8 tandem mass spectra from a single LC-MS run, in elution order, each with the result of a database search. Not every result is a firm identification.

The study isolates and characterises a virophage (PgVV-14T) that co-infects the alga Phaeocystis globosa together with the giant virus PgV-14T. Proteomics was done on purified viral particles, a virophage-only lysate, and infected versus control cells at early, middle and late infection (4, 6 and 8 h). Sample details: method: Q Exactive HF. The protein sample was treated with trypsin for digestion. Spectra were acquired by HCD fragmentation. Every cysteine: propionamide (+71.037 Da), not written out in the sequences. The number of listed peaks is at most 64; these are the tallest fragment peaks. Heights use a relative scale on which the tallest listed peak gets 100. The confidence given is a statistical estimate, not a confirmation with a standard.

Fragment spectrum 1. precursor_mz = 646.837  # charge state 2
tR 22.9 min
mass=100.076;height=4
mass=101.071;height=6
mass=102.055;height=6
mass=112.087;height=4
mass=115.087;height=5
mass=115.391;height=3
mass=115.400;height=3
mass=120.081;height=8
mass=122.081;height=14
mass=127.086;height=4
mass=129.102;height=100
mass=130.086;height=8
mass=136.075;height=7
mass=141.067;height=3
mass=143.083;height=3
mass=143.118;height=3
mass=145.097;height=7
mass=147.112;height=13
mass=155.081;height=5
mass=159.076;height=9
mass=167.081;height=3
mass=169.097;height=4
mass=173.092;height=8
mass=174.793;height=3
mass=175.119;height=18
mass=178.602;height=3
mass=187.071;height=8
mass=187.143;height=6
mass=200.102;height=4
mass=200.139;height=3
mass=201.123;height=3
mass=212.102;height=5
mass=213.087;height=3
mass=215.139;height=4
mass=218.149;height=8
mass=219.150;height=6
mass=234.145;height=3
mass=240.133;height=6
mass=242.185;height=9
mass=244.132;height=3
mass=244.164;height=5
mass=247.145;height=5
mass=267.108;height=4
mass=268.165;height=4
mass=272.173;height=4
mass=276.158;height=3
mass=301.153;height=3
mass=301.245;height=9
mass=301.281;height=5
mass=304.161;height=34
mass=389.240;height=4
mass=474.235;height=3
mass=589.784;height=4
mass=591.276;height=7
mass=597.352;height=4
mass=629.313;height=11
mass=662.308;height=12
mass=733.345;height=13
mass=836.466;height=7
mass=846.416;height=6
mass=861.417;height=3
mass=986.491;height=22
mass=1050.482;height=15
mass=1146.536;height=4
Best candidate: LKGM[Oxidation]LAAATDER isolated at M+1
How sure: firm
Matched intensity: 29% | Backbone bonds with an ion: 8 of 11 | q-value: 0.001 | Protein: aspartate--tRNA ligase (PANT1444_LOCUS3951, A0A7S0E675)
Annotated peaks: 102.055 -> imm(E), 112.087 -> imm(R-NH3), 175.119 -> y1, 242.185 -> b2, 304.161 -> y2, 589.784 -> y11 2+, 591.276 -> y5, 662.308 -> y6, 733.345 -> y7, 846.416 -> y8, 986.491 -> y10-CH4SO, 1050.482 -> y10

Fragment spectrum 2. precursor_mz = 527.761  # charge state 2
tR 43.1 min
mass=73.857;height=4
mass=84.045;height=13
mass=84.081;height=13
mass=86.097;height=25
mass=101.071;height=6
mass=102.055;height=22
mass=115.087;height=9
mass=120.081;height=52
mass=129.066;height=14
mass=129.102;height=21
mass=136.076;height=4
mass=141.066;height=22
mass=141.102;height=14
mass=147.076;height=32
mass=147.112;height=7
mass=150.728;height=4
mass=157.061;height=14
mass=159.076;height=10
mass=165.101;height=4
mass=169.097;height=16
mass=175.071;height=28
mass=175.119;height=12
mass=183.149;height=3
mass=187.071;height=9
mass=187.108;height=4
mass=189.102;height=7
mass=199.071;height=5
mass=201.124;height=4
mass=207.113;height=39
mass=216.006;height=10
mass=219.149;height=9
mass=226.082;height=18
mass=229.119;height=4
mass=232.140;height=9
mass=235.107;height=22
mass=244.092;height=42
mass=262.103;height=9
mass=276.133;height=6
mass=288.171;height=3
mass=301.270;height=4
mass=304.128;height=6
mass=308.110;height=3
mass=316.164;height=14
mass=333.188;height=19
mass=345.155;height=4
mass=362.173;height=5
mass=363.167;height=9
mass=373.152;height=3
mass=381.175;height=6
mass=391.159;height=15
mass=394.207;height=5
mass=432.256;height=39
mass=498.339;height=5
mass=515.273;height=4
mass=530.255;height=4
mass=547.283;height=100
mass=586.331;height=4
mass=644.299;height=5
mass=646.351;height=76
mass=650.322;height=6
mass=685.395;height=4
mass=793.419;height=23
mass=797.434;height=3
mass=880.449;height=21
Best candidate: SSSFVDVTGR
How sure: firm
Matched intensity: 65% | Backbone bonds with an ion: 8 of 9 | Protein: Uncharacterized protein (PANT1444_LOCUS4317, A0A7S0E5Z5)
Annotated peaks: 120.081 -> imm(F), 141.066 -> internal TG-H2O, 147.076 -> a2, 157.061 -> b2-H2O, 159.076 -> internal TG, 175.071 -> b2, 175.119 -> y1, 201.124 -> internal VT, 207.113 -> internal SF-CO, 232.140 -> y2, 235.107 -> internal SF, 244.092 -> b3-H2O, 262.103 -> b3, 316.164 -> y3-NH3, 333.188 -> y3, 362.173 -> internal FVD, 391.159 -> b4-H2O, 432.256 -> y4, 530.255 -> y5-NH3, 547.283 -> y5, 646.351 -> y6, 793.419 -> y7, 880.449 -> y8

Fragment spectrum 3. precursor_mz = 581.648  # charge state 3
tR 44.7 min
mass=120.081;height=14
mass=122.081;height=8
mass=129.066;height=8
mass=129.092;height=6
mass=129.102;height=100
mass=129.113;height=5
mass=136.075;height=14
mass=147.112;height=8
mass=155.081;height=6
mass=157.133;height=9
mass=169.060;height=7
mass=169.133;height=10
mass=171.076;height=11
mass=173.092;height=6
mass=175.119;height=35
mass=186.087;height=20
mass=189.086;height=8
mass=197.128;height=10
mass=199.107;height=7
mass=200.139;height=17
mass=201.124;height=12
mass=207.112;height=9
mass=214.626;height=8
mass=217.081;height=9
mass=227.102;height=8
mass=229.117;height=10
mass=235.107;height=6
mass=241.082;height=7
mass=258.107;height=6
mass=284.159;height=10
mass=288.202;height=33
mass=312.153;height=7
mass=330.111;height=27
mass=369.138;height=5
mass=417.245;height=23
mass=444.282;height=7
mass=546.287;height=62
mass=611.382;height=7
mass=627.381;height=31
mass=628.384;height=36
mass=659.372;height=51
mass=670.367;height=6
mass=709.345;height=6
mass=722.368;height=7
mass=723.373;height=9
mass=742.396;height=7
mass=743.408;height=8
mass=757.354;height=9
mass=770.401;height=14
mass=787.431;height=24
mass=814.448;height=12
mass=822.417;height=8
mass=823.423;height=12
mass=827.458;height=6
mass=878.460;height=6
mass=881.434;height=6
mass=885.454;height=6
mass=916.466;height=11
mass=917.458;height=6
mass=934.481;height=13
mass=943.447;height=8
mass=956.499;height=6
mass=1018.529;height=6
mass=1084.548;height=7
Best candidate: AKKP[Oxidation]GLSEEQIEEIR
How sure: fair
Annotated peaks: 129.113 -> imm(R), 175.119 -> y1, 200.139 -> b2, 284.159 -> internal P[Oxidation]GL, 288.202 -> y2, 417.245 -> y3, 546.287 -> y4, 611.382 -> b6, 659.372 -> y5, 770.401 -> y6-NH3, 787.431 -> y6, 827.458 -> b8, 916.466 -> y7, 956.499 -> b9, 1084.548 -> b10

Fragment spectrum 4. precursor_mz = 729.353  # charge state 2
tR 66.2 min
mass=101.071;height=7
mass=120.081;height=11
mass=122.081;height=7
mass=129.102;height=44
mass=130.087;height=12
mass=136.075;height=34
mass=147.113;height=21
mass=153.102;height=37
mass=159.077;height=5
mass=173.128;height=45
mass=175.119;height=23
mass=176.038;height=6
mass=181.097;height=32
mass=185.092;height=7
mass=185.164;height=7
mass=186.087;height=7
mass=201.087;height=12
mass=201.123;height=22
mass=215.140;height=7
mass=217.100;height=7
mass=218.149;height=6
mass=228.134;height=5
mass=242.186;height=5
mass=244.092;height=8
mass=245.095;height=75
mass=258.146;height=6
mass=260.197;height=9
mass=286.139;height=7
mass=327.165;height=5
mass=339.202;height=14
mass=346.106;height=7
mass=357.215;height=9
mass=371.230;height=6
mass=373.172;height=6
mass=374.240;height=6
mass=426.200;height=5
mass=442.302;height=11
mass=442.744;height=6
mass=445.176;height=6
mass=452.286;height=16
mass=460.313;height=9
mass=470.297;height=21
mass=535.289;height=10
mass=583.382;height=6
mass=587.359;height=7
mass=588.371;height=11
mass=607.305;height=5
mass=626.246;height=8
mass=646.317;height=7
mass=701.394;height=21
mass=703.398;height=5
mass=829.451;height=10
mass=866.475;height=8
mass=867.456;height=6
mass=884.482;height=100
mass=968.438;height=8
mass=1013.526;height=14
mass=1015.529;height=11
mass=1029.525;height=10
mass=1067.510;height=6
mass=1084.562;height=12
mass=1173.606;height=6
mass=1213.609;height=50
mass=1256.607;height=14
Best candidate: PM[Oxidation]PSYYDTLQVK
How sure: good
Close rivals: P[Oxidation]MPSYYDTLQVK (speculative)
Matched intensity: 38% | Backbone bonds with an ion: 6 of 11 | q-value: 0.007 | Protein: J domain-containing protein (PANT1444_LOCUS421, A0A7S0DVI6) | Specificity: one end was not made by the enzyme
Annotated peaks (first sequence): 101.071 -> imm(Q), 129.102 -> y1-H2O, 130.087 -> y1-NH3, 136.075 -> imm(Y), 147.113 -> y1, 181.097 -> b2-CH4SO, 217.100 -> a2, 245.095 -> b2, 357.215 -> y3-NH3, 374.240 -> y3, 470.297 -> y4-NH3, 588.371 -> y5, 607.305 -> y10 2+, 626.246 -> internal PSYYD, 703.398 -> y6, 1029.525 -> y8, 1213.609 -> y10

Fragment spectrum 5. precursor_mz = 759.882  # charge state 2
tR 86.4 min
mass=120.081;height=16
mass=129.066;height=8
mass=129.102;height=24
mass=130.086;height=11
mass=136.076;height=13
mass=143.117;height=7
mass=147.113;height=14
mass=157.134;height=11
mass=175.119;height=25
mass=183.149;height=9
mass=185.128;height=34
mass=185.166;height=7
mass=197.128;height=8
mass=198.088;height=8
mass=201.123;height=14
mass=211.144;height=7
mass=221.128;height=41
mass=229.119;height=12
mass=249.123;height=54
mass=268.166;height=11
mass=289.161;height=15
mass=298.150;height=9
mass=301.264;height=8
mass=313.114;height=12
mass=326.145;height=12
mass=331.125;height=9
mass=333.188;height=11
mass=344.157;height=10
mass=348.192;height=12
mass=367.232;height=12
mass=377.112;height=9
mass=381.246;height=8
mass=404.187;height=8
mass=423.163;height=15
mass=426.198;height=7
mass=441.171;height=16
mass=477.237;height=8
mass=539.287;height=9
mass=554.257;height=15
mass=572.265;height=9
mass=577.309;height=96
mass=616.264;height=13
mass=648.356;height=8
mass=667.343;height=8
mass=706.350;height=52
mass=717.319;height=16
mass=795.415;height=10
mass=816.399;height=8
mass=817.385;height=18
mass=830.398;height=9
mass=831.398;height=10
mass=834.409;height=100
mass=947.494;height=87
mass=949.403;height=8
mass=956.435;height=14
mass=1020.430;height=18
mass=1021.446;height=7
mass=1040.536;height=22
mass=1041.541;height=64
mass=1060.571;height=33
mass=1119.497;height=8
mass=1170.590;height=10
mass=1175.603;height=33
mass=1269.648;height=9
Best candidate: IALTVAEYM[Oxidation]AYEK isolated at M+1
How sure: fair
Annotated peaks: 129.102 -> y1-H2O, 130.086 -> y1-NH3, 136.076 -> imm(Y), 147.113 -> y1, 157.134 -> a2, 185.128 -> b2, 381.246 -> b4-H2O, 949.403 -> y7, 956.435 -> y8-CH4SO, 1020.430 -> y8, 1119.497 -> y9

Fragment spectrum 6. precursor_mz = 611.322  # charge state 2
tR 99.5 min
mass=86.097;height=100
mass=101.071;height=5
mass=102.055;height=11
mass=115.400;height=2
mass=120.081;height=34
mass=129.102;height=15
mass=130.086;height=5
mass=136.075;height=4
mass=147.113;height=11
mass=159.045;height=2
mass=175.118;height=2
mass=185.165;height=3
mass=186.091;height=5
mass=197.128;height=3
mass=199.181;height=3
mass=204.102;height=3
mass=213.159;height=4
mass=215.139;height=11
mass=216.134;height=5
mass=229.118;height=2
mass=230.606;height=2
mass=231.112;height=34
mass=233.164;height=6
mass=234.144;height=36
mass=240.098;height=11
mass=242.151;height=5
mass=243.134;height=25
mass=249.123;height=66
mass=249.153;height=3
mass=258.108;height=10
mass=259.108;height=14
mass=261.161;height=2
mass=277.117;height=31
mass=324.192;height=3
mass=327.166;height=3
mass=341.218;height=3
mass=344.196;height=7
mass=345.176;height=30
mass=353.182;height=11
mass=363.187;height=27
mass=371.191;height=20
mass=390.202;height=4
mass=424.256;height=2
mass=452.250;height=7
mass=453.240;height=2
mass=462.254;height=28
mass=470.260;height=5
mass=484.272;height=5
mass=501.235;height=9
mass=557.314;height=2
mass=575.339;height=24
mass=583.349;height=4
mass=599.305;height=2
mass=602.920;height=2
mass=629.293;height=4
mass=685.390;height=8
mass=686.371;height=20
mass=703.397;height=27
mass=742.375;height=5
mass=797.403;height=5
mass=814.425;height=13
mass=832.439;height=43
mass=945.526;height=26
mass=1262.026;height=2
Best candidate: EFLEQLVESK
How sure: firm
Matched intensity: 87% | Backbone bonds with an ion: 8 of 9 | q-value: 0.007 | Specificity: one end was not made by the enzyme
Annotated peaks: 86.097 -> imm(L/I), 101.071 -> imm(Q), 102.055 -> a1, 120.081 -> imm(F), 129.102 -> y1-H2O, 130.086 -> y1-NH3, 147.113 -> y1, 185.165 -> internal LV-CO, 213.159 -> internal LV, 215.139 -> internal LE-CO, 216.134 -> y2-H2O, 229.118 -> internal VE, 233.164 -> internal FL-CO, 234.144 -> y2, 240.098 -> internal EQ-H2O, 242.151 -> internal QL, 243.134 -> internal LE, 249.123 -> a2, 258.108 -> internal EQ, 259.108 -> b2-H2O, 261.161 -> internal FL, 277.117 -> b2, 341.218 -> internal QLV, 345.176 -> y3-H2O, 353.182 -> internal LEQ-H2O, 363.187 -> y3, 371.191 -> internal LEQ, 390.202 -> b3, 462.254 -> y4, 470.260 -> internal EQLV, 501.235 -> b4-H2O, 575.339 -> y5, 629.293 -> b5-H2O, 685.390 -> y6-H2O, 686.371 -> y6-NH3, 703.397 -> y6, 742.375 -> b6-H2O, 814.425 -> y7-H2O, 832.439 -> y7, 945.526 -> y8

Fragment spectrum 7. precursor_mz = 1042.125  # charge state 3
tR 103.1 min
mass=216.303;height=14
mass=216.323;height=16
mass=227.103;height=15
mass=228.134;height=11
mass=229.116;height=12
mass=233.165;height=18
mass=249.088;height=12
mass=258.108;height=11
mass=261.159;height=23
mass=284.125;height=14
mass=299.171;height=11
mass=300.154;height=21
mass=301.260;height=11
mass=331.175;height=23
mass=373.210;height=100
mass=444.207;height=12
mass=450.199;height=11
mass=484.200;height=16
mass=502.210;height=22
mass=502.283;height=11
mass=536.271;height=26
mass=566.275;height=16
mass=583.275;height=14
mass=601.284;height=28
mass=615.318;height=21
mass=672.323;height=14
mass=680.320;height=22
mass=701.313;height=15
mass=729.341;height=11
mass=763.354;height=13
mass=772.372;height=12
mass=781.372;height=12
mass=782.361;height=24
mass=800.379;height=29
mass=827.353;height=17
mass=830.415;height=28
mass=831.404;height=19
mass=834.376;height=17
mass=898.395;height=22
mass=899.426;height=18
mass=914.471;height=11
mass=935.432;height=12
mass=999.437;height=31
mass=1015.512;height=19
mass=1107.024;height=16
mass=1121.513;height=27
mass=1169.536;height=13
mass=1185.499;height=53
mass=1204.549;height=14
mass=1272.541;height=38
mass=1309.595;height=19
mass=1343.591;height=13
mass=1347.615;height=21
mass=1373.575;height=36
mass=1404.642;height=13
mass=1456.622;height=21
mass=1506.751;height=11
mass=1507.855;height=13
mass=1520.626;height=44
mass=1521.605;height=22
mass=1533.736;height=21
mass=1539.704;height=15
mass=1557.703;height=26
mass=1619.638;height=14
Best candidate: AEVSDVAGAVFDGTDAVM[Oxidation]TSGETAM[Dioxidation]GAYPEK
How sure: good
Matched intensity: 49% | Backbone bonds with an ion: 15 of 30 | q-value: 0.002 | Protein: Pyruvate kinase (PANT1444_LOCUS11186, A0A7S0ENP3)
Annotated peaks: 227.103 -> internal PE, 228.134 -> internal VAG, 229.116 -> internal EV, 249.088 -> internal M[Oxidation]T, 299.171 -> internal VAGA, 300.154 -> b3, 373.210 -> y3, 484.200 -> b5-H2O, 502.210 -> b5, 536.271 -> y4, 583.275 -> b6-H2O, 601.284 -> b6, 672.323 -> b7, 729.341 -> b8, 782.361 -> b9-H2O, 800.379 -> b9, 827.353 -> y7, 898.395 -> y8, 999.437 -> y9, 1185.499 -> y11, 1272.541 -> y12, 1373.575 -> y13, 1456.622 -> y14-CH4SO, 1520.626 -> y14

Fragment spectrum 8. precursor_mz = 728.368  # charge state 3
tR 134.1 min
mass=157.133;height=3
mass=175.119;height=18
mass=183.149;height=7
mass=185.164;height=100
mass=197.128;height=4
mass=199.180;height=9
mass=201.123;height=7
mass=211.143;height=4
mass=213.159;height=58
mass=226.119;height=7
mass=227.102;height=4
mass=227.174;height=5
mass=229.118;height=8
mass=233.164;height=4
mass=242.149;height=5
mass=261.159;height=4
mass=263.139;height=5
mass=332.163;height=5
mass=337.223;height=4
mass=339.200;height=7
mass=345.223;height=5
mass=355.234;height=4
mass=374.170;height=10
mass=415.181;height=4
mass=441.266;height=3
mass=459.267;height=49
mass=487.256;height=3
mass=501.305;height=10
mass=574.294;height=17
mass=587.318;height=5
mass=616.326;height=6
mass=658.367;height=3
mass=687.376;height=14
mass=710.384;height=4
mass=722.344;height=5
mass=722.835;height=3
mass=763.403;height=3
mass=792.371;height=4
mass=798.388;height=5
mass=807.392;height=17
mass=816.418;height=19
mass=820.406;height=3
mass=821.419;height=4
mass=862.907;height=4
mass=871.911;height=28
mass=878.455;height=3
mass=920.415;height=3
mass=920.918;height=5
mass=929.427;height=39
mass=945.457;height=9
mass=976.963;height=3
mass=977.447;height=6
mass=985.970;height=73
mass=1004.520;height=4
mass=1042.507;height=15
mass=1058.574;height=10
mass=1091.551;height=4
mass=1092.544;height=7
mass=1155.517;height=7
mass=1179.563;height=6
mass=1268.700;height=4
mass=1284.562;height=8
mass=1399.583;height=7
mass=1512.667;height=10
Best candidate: VLLDEGLIESFEELDNGLR plus a sodium ion in place of a proton (+21.982 Da), site not determined
How sure: good
Annotated peaks: 175.119 -> y1, 185.164 -> a2, 199.180 -> internal LL-CO, 201.123 -> internal LD-CO, 213.159 -> b2, 227.174 -> internal LL, 229.118 -> internal LD, 345.223 -> y3, 415.181 -> internal LDEG, 441.266 -> b4, 459.267 -> y4, 574.294 -> y5, 687.376 -> y6, 722.344 -> y12 2+, 798.388 -> y14-H2O 2+, 807.392 -> y14 2+, 816.418 -> y7, 862.907 -> y15-H2O 2+, 871.911 -> y15 2+, 920.415 -> y16-H2O 2+, 920.918 -> y16-NH3 2+, 929.427 -> y16 2+, 945.457 -> y8, 976.963 -> y17-H2O 2+, 977.447 -> y17-NH3 2+, 985.970 -> y17 2+, 1004.520 -> b9, 1042.507 -> y18 2+, 1091.551 -> b10, 1179.563 -> y10